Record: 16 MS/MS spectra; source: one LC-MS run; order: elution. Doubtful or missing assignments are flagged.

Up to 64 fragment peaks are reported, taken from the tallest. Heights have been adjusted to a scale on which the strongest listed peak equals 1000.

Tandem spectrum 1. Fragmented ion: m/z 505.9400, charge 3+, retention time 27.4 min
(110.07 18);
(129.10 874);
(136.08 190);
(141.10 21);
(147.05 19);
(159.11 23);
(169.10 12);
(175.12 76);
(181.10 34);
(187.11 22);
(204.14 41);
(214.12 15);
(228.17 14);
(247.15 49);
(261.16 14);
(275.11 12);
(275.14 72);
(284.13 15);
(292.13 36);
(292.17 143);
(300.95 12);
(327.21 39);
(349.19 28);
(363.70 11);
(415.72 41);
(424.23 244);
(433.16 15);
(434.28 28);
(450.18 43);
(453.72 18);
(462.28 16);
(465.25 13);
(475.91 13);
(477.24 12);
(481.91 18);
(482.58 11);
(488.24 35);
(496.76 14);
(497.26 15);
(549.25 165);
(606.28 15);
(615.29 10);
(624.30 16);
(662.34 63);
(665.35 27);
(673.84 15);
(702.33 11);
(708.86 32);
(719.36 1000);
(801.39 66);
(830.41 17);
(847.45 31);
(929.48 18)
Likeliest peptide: VSS[Formyl]SVVKPNNEATR
Confidence: 0.35
Next best: something unlisted (confidence 0.65)
Neutral mass: 1514.798 Da
Fragment assignments: 159.11 -> a2; 169.10 -> b2-18; 175.12 -> y1; 187.11 -> b2; 284.13 -> b3-18; 465.25 -> y8^2; 488.24 -> b5; 662.34 -> b13-18^2; 665.35 -> y12^2; 708.86 -> y13^2; 801.39 -> y7; 929.48 -> y8

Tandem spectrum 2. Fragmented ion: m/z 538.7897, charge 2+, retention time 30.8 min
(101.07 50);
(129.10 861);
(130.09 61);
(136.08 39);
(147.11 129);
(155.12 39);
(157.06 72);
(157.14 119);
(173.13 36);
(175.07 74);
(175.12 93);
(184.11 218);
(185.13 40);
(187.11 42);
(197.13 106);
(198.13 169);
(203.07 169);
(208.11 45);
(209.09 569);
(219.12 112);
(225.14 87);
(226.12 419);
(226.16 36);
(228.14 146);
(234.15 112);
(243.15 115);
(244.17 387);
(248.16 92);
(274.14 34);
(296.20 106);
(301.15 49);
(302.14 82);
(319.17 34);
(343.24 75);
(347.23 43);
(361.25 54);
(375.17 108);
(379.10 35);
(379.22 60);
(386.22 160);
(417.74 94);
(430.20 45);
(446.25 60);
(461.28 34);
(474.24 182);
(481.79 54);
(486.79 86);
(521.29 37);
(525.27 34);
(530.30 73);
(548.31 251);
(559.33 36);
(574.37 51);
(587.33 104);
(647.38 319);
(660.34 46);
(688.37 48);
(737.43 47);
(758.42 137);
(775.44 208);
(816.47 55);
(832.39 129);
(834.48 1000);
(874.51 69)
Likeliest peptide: SDVQVSNISK
Confidence: 0.99
Mods: none
Bonds covered: 8 of 9
Neutral mass: 1075.565 Da
Cleavage: one end was not made by the enzyme
Fragment assignments: 101.07 -> Imm-Q; 129.10 -> y1-18; 130.09 -> y1-17; 147.11 -> y1; 175.07 -> a2; 203.07 -> b2; 234.15 -> y2; 274.14 -> a3; 301.15 -> VSN internal; 302.14 -> b3; 347.23 -> y3; 379.22 -> y7-18^2; 430.20 -> b4; 461.28 -> y4; 530.30 -> y5-18; 548.31 -> y5; 647.38 -> y6; 758.42 -> y7-17; 775.44 -> y7; 874.51 -> y8

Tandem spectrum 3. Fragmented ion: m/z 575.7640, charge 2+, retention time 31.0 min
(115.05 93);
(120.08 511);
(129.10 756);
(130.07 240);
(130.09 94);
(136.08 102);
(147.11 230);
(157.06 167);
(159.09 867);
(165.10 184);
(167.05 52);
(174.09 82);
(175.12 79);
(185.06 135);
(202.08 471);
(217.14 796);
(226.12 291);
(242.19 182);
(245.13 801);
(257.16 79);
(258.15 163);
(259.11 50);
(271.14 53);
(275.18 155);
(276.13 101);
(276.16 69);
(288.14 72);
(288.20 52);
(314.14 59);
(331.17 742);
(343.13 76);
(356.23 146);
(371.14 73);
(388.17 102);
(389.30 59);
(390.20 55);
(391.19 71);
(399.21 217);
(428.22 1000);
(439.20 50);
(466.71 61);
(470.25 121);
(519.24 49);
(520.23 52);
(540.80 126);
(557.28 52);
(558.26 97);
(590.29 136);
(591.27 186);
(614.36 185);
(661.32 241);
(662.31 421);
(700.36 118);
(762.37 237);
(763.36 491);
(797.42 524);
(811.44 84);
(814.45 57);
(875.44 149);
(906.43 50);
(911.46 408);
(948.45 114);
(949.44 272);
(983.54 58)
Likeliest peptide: SNWTAAEDQ[Deamidated]K
Confidence: 0.50
Next best: SNWTAAEDQK at M+1 (confidence 0.05); something unlisted (confidence 0.45)
Either deamidation, or the instrument picked a heavier isotope.
Neutral mass: 1149.513 Da
Fragment assignments under the best match: 129.10 -> y1-18; 130.09 -> y1-17; 147.11 -> y1; 159.09 -> Imm-W; 174.09 -> a2; 185.06 -> b2-17; 202.08 -> b2; 258.15 -> y2-18; 276.16 -> y2; 371.14 -> b3-17; 388.17 -> b3; 391.19 -> y3; 466.71 -> y8-17^2; 520.23 -> y4; 591.27 -> y5; 662.31 -> y6; 763.36 -> y7; 949.44 -> y8

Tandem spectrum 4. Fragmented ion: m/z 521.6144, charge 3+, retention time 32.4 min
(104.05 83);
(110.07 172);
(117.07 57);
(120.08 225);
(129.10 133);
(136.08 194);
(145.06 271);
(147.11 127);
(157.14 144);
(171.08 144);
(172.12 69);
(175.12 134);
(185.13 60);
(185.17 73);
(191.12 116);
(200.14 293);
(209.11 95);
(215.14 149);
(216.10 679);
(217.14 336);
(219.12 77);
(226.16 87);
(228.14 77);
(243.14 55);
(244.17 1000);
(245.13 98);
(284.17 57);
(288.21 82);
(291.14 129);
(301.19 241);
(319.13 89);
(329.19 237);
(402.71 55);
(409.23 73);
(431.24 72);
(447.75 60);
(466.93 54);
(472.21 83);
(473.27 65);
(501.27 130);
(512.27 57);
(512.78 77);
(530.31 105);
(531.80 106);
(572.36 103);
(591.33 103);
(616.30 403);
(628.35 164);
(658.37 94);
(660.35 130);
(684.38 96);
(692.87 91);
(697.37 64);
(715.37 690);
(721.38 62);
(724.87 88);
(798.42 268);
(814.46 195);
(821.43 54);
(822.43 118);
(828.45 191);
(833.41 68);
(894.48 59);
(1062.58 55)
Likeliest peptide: LENM[Oxidation]LTRPESTVR at M+1
Confidence: 0.55
Next best: something unlisted (confidence 0.45)
Neutral mass: 1561.821 Da (M+1 peak)
Fragment assignments: 104.05 -> Imm-M; 175.12 -> y1; 215.14 -> a2; 243.14 -> b2; 329.19 -> a3; 473.27 -> y8^2; 628.35 -> y11-64^2; 660.35 -> y11^2; 692.87 -> y12-64^2; 724.87 -> y12^2

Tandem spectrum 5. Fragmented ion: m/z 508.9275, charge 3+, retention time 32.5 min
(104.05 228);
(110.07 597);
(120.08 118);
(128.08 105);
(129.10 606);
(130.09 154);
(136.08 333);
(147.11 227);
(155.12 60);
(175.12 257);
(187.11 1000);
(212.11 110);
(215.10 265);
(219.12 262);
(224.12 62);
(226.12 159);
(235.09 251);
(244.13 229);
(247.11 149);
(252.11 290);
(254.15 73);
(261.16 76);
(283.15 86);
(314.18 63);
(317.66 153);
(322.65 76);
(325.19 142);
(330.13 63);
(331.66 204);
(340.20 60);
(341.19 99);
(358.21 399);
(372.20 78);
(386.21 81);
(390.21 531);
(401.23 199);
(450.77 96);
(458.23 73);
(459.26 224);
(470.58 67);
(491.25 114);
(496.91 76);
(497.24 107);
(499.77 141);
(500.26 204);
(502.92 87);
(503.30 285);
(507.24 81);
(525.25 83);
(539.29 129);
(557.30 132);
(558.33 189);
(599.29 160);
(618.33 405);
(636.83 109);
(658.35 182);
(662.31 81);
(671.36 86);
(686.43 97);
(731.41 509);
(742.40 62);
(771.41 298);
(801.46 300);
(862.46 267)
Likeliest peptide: NHTATHMLDQSLR at M+1
Confidence: 0.99
Mods: none
Bonds covered: 8 of 12
Neutral mass: 1523.761 Da (M+1 peak)
Fragment assignments: 104.05 -> Imm-M; 110.07 -> Imm-H; 175.12 -> y1; 224.12 -> a2; 235.09 -> b2-17; 252.11 -> b2; 322.65 -> b6-18^2; 331.66 -> b6^2; 358.21 -> y3-17; 470.58 -> y12^3; 500.26 -> y8^2; 502.92 -> parent-17^3; 503.30 -> y4; 507.24 -> b5-18; 525.25 -> b5; 618.33 -> y5; 636.83 -> y11^2; 662.31 -> b6; 731.41 -> y6; 862.46 -> y7

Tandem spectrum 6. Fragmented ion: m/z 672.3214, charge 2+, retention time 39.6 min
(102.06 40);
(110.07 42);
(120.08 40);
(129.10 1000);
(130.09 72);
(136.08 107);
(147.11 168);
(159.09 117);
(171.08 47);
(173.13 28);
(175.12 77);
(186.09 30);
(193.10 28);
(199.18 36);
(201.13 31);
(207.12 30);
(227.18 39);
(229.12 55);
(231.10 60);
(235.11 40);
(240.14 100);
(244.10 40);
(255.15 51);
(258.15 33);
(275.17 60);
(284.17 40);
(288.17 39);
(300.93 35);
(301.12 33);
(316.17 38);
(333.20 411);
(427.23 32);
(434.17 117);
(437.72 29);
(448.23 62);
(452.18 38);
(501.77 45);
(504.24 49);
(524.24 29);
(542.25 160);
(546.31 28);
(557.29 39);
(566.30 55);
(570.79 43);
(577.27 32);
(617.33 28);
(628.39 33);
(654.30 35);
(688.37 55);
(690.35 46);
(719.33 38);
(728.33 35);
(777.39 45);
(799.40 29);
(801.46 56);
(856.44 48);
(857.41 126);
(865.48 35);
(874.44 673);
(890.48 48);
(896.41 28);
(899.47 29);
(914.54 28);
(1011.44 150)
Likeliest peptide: D[Dehydrated]DEKPSLEDWK
Confidence: 0.40
Next best: DD[Dehydrated]EKPSLEDWK (confidence 0.40); DDE[Dehydrated]KPSLEDWK (confidence 0.10)
The fragments leave the site open.
Neutral mass: 1342.628 Da
Fragment assignments under the best match: 102.06 -> Imm-E; 129.10 -> y1-18; 130.09 -> y1-17; 147.11 -> y1; 159.09 -> Imm-W; 173.13 -> SL-28 internal; 201.13 -> SL internal; 240.14 -> EK-18 internal; 258.15 -> EK internal; 316.17 -> y2-17; 333.20 -> y2; 427.23 -> PSLE internal; 437.72 -> y7^2; 448.23 -> y3; 452.18 -> b4-18; 501.77 -> y8^2; 542.25 -> PSLED internal; 557.29 -> y9-18^2; 566.30 -> y9^2; 577.27 -> y4; 690.35 -> y5; 728.33 -> PSLEDW internal; 777.39 -> y6; 856.44 -> y7-18; 857.41 -> y7-17; 874.44 -> y7; 896.41 -> b8; 1011.44 -> b9

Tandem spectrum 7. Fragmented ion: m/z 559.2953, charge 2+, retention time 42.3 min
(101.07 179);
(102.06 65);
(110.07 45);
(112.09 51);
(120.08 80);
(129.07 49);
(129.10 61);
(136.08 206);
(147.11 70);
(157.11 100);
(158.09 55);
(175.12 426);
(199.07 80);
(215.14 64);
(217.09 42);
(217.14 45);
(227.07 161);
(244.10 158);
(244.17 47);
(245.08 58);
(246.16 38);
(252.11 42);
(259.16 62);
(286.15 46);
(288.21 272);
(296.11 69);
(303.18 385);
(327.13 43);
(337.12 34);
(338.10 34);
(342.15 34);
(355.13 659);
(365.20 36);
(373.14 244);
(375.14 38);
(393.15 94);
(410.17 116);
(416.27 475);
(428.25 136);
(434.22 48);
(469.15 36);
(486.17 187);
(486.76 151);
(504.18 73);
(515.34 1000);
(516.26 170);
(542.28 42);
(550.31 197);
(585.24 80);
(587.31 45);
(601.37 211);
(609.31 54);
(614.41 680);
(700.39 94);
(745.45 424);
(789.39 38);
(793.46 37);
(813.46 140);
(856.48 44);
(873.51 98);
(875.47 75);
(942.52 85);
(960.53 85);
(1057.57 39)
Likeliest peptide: EDQMVVLGAR
Confidence: 0.99
Mods: none
Bonds covered: 8 of 9
Neutral mass: 1116.576 Da
Fragment assignments: 101.07 -> Imm-Q; 102.06 -> a1; 112.09 -> Imm-R-17; 129.07 -> GA internal; 157.11 -> y1-18; 158.09 -> y1-17; 175.12 -> y1; 217.09 -> a2; 227.07 -> b2-18; 244.10 -> DQ internal; 245.08 -> b2; 246.16 -> y2; 286.15 -> y3-17; 303.18 -> y3; 355.13 -> b3-18; 373.14 -> b3; 375.14 -> DQM internal; 416.27 -> y4; 486.17 -> b4-18; 504.18 -> b4; 515.34 -> y5; 585.24 -> b5-18; 614.41 -> y6; 745.45 -> y7; 856.48 -> y8-17; 873.51 -> y8

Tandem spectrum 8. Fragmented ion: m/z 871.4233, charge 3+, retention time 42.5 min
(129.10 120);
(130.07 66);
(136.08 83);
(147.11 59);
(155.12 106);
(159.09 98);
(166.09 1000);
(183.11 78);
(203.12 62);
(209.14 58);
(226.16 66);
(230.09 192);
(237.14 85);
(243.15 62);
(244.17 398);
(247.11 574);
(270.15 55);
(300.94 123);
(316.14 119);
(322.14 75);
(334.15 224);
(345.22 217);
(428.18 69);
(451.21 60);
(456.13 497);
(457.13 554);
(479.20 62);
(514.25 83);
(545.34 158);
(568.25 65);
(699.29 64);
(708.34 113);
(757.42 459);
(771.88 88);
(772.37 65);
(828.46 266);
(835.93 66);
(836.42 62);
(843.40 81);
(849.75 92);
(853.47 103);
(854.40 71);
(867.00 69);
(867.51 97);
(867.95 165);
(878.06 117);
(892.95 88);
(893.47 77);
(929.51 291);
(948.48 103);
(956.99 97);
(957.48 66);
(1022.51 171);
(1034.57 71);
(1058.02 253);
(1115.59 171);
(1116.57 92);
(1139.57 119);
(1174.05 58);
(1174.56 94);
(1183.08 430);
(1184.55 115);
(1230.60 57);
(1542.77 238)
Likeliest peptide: VM[Oxidation]SYAMQNKPNTDWTAPDTVTPK at M+1
Confidence: 0.99
Mods: oxidation on M2
Bonds covered: 16 of 22
Neutral mass: 2611.248 Da (M+1 peak)
Fragment assignments: 129.10 -> y1-18; 136.08 -> Imm-Y; 147.11 -> y1; 159.09 -> Imm-W; 183.11 -> b2-64; 226.16 -> y2-18; 243.15 -> NK internal; 244.17 -> y2; 247.11 -> b2; 270.15 -> b3-64; 316.14 -> b3-18; 322.14 -> SYA internal; 334.15 -> b3; 345.22 -> y3; 479.20 -> b4-18; 514.25 -> PDTVT internal; 545.34 -> y5; 568.25 -> b5; 699.29 -> b6; 757.42 -> y7; 771.88 -> y14^2; 828.46 -> y8; 835.93 -> y15^2; 892.95 -> y16^2; 929.51 -> y9; 948.48 -> y17-17^2; 956.99 -> y17^2; 1022.51 -> y18^2; 1058.02 -> y19^2; 1115.59 -> y10; 1139.57 -> y20^2; 1174.56 -> y21-17^2; 1183.08 -> y21^2; 1184.55 -> b21^2; 1542.77 -> y14

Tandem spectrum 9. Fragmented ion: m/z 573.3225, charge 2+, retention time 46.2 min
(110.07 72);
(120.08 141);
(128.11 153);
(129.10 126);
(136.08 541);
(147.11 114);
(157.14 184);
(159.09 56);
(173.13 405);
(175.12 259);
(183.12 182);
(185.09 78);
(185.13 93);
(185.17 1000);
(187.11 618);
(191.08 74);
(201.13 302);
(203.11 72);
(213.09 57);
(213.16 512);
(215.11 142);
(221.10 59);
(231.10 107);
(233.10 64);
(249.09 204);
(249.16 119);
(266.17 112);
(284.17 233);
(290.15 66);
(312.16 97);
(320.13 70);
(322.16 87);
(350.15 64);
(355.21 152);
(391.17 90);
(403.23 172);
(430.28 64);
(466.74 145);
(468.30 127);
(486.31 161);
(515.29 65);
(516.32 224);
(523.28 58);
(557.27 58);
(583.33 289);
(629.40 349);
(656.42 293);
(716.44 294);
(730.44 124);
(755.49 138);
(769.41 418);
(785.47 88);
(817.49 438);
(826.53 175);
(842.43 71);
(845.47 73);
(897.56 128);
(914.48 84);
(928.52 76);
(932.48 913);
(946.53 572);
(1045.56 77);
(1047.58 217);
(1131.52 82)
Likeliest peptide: VLYWDIAHK at M+1
Confidence: 0.99
Mods: none
Bonds covered: 8 of 8
Neutral mass: 1144.630 Da (M+1 peak)
Fragment assignments: 110.07 -> Imm-H; 129.10 -> y1-18; 136.08 -> Imm-Y; 147.11 -> y1; 159.09 -> Imm-W; 185.17 -> a2; 213.16 -> b2; 266.17 -> y2-18; 284.17 -> y2; 355.21 -> y3; 466.74 -> y7^2; 468.30 -> y4; 523.28 -> y8^2; 583.33 -> y5; 769.41 -> y6; 932.48 -> y7; 1045.56 -> y8

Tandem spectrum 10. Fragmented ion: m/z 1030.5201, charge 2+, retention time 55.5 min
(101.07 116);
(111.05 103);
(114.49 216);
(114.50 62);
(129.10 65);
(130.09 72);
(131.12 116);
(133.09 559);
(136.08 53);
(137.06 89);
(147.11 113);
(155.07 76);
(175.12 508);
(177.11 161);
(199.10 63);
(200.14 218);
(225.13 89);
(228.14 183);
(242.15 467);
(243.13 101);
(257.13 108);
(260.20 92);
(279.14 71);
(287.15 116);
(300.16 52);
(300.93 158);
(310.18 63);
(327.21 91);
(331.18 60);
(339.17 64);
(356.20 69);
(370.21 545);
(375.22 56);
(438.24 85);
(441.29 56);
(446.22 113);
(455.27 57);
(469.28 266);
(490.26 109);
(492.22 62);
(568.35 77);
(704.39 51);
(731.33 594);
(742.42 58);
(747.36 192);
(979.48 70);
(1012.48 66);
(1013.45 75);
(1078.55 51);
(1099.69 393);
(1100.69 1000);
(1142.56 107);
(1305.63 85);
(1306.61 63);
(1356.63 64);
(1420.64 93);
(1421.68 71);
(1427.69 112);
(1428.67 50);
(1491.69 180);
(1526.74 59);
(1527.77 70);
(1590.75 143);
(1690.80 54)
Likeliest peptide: IQQVVADYYM[Oxidation]QTIDDLK at M+1
Confidence: 0.99
Mods: oxidation on M10
Bonds covered: 13 of 16
Neutral mass: 2059.026 Da (M+1 peak)
Fragment assignments: 101.07 -> Imm-Q; 129.10 -> y1-18; 130.09 -> y1-17; 136.08 -> Imm-Y; 147.11 -> y1; 225.13 -> b2-17; 242.15 -> b2; 260.20 -> y2; 327.21 -> QVV internal; 356.20 -> QQV internal; 370.21 -> b3; 375.22 -> y3; 441.29 -> a4; 455.27 -> QQVV internal; 469.28 -> b4; 490.26 -> y4; 568.35 -> b5; 704.39 -> y6; 979.48 -> y8; 1078.55 -> y9-64; 1142.56 -> y9; 1305.63 -> y10; 1420.64 -> y11; 1427.69 -> y12-64; 1491.69 -> y12; 1590.75 -> y13

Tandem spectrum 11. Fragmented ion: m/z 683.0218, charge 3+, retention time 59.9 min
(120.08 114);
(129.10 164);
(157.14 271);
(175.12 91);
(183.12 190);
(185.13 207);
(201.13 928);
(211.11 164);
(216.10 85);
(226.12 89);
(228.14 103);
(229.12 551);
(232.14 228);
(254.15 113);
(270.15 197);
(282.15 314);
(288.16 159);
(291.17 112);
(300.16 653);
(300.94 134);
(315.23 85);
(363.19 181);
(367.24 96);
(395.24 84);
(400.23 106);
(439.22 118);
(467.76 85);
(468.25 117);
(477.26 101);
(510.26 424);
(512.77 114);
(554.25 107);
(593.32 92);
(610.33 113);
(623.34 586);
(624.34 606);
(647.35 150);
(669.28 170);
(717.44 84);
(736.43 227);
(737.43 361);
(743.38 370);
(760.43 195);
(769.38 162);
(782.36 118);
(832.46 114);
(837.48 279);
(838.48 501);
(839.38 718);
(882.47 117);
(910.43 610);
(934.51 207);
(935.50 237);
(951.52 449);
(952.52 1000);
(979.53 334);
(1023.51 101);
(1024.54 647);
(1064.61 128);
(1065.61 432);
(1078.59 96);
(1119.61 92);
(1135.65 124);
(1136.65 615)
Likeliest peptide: DKPALEDLAAIAGLDDYEK
Confidence: 0.99
Mods: none
Bonds covered: 9 of 18
Neutral mass: 2046.044 Da
Cleavage: one end was not made by the enzyme
Fragment assignments: 129.10 -> y1-18; 211.11 -> y3-18^2; 226.12 -> b2-18; 254.15 -> b5-18^2; 300.16 -> DLA internal; 439.22 -> y3; 468.25 -> b9-18^2; 477.26 -> b9^2; 512.77 -> b10^2; 554.25 -> y4; 624.34 -> b13-18^2; 669.28 -> y5; 769.38 -> b7; 782.36 -> y6; 882.47 -> b8; 910.43 -> y8; 935.50 -> b9-18; 1023.51 -> y9; 1024.54 -> b10; 1119.61 -> b11-18

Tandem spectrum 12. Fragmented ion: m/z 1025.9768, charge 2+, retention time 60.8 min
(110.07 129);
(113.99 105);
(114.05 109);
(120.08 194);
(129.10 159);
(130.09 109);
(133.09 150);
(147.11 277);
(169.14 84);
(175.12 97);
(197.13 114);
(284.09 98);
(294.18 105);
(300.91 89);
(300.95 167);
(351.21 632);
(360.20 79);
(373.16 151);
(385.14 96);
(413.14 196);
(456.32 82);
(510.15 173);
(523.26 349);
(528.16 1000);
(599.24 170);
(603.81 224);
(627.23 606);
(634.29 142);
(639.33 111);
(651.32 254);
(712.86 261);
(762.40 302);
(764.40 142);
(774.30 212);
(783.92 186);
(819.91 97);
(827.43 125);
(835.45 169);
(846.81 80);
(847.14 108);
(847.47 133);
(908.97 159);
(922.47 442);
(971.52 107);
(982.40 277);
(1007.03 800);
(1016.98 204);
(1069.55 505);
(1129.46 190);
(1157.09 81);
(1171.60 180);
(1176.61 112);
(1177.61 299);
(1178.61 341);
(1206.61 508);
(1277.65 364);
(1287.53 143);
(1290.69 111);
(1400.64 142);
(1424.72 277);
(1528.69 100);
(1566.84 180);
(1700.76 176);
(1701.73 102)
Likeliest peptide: EN[Ammonia-loss]GEDVFAHFSAIQGDGFK
Confidence: 0.70
Next best: something unlisted (confidence 0.30)
Neutral mass: 2049.939 Da
Fragment assignments: 110.07 -> Imm-H; 120.08 -> Imm-F; 129.10 -> y1-18; 130.09 -> y1-17; 147.11 -> y1; 284.09 -> b3; 294.18 -> y2; 351.21 -> y3; 385.14 -> a4; 413.14 -> b4; 510.15 -> b5-18; 523.26 -> y5; 528.16 -> b5; 599.24 -> a6; 603.81 -> y11^2; 627.23 -> b6; 634.29 -> y6-17; 639.33 -> y12^2; 651.32 -> y6; 712.86 -> y13^2; 762.40 -> y14^2; 764.40 -> y7; 774.30 -> b7; 819.91 -> y15^2; 922.47 -> y9; 982.40 -> b9; 1016.98 -> parent-18^2; 1069.55 -> y10; 1206.61 -> y11; 1277.65 -> y12; 1287.53 -> b12; 1400.64 -> b13; 1424.72 -> y13; 1528.69 -> b14; 1700.76 -> b16

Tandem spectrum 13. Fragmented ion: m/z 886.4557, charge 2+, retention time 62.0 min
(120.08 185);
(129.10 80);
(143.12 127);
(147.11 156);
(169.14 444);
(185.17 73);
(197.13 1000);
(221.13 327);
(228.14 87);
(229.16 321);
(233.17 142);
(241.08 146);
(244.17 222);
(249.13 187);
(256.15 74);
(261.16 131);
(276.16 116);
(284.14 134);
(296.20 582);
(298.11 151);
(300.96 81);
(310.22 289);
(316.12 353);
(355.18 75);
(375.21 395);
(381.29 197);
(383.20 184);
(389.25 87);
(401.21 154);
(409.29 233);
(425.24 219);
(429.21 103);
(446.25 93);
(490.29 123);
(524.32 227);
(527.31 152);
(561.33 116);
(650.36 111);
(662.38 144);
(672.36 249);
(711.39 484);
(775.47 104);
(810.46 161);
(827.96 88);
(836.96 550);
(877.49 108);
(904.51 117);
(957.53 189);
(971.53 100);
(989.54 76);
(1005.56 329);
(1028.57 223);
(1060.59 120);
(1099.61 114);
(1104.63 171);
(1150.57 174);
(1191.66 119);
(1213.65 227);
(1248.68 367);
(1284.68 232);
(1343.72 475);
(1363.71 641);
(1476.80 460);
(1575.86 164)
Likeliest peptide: none found
Neutral mass: 1770.897 Da

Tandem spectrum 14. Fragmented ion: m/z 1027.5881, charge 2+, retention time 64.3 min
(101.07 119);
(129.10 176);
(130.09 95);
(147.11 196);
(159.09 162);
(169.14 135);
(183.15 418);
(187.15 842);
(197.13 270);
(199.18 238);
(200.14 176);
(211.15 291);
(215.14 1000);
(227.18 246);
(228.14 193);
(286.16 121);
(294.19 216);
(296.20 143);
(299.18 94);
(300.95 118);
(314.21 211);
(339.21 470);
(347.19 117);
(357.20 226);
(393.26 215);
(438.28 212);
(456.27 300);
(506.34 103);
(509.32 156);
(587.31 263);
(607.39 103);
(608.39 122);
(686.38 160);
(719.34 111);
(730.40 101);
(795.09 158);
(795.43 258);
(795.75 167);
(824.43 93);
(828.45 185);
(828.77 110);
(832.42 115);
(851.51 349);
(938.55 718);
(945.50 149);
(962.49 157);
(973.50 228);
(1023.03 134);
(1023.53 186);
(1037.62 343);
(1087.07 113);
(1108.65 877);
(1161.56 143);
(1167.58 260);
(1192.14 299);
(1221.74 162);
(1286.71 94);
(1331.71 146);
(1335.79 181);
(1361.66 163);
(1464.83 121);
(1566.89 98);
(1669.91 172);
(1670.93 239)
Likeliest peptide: LLSSSTENIAVSPFTIVFK at M+1
Confidence: 0.90
Mods: none
Bonds covered: 14 of 18
Neutral mass: 2053.162 Da (M+1 peak)
Fragment assignments: 129.10 -> y1-18; 130.09 -> y1-17; 147.11 -> y1; 199.18 -> a2; 227.18 -> b2; 294.19 -> y2; 296.20 -> b3-18; 299.18 -> NIA internal; 314.21 -> b3; 393.26 -> y3; 506.34 -> y4; 607.39 -> y5; 832.42 -> b8; 851.51 -> y7; 938.55 -> y8; 945.50 -> b9; 1037.62 -> y9; 1108.65 -> y10; 1221.74 -> y11; 1335.79 -> y12; 1464.83 -> y13

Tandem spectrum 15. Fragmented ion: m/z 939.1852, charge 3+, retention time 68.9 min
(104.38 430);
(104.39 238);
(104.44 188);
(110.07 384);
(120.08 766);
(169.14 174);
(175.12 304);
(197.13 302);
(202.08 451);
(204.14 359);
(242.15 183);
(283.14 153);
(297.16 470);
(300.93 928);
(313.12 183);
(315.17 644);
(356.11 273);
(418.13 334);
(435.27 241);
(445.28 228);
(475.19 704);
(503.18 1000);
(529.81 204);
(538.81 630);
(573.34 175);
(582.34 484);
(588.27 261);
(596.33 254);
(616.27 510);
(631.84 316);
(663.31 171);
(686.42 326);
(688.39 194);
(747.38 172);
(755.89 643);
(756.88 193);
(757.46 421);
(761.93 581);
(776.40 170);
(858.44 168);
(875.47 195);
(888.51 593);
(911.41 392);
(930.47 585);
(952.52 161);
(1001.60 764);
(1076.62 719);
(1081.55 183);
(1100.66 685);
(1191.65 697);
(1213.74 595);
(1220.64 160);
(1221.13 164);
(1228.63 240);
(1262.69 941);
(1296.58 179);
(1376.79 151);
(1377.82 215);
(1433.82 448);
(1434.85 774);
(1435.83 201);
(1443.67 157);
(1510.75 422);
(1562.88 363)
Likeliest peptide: TSTPELPVGLPVLPGQFEADYTLLTR at M+1
Confidence: 0.60
Next best: something unlisted (confidence 0.40)
Neutral mass: 2814.534 Da (M+1 peak)
Fragment assignments: 120.08 -> Imm-F; 175.12 -> y1; 747.38 -> y13-17^2; 755.89 -> y13^2; 952.52 -> y8; 1081.55 -> y9; 1191.65 -> b12; 1228.63 -> y10; 1510.75 -> y13

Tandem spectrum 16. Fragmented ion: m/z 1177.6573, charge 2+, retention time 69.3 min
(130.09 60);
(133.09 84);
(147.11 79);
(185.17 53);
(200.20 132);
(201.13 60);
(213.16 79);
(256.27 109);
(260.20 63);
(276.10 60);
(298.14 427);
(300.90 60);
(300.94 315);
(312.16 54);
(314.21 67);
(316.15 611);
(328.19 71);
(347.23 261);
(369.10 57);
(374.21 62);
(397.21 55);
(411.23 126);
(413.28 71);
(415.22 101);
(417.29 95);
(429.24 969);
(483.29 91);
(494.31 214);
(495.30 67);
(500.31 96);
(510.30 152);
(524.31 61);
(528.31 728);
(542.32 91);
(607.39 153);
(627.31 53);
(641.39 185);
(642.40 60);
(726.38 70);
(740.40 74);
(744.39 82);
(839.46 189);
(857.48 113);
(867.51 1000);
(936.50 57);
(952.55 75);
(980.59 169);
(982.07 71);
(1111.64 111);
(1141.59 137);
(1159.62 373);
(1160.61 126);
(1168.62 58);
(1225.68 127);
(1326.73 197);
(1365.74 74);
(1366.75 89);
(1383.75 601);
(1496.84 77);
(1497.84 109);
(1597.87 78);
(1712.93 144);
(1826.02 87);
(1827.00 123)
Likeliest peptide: DSLLVIDTIGTNMLPYLFSLK at M+1
Confidence: 0.99
Mods: none
Bonds covered: 17 of 20
Neutral mass: 2353.300 Da (M+1 peak)
Fragment assignments: 130.09 -> y1-17; 147.11 -> y1; 185.17 -> LV-28 internal; 201.13 -> SL internal; 213.16 -> LV internal; 260.20 -> y2; 298.14 -> b3-18; 314.21 -> SLL internal; 316.15 -> b3; 328.19 -> VID internal; 347.23 -> y3; 374.21 -> LPY internal; 411.23 -> b4-18; 413.28 -> SLLV internal; 429.24 -> b4; 494.31 -> y4; 500.31 -> a5; 510.30 -> b5-18; 528.31 -> b5; 607.39 -> y5; 641.39 -> b6; 839.46 -> b8-18; 857.48 -> b8; 867.51 -> y7; 952.55 -> b9-18; 980.59 -> y8; 1111.64 -> y9; 1225.68 -> y10; 1326.73 -> y11; 1365.74 -> y12-18; 1366.75 -> y12-18 isotope; 1383.75 -> y12; 1496.84 -> y13; 1497.84 -> y13 isotope; 1597.87 -> y14; 1712.93 -> y15

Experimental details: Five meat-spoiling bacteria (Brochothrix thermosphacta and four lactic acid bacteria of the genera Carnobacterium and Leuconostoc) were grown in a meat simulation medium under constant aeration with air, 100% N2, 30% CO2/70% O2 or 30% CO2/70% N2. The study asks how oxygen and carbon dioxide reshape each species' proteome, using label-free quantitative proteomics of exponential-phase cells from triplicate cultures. Recorded for this sample: material: bacterial cells; medium: meat simulation medium; time: exponential growth phase. Protein cleavage by trypsin. These are HCD spectra acquired on Q Exactive HF-X.